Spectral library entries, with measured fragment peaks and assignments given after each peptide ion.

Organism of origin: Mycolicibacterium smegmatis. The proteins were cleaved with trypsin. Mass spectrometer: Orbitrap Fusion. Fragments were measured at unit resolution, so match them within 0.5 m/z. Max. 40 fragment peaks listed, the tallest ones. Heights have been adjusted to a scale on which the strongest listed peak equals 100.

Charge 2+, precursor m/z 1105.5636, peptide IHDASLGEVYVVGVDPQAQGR
166.08/12
175.18/16 y1
234.12/9
251.17/26 b2
359.28/10
366.25/19 b3
437.18/8 b4
440.18/8
506.28/11 b5-H2O
524.20/13 b5
587.72/10
639.33/8 y6-NH3
656.39/100 y6
657.26/12 y6 13C
694.51/9 b7 or y13(2+)
710.36/9
733.27/8
771.46/11 y7
805.59/11
810.68/9
819.24/8
823.35/10 b8
873.29/8
876.11/8
904.17/8
922.55/14 b9
927.57/19 y9
958.99/10
1024.45/13
1025.49/9
1026.63/20 y10
1027.53/10 y10 13C
1032.41/9
1073.69/13
1085.52/12 b10
1096.74/12 parent-H2O(2+)
1099.15/9
1125.76/9 y11
1126.61/10
1288.70/19 y12
How sure: 99%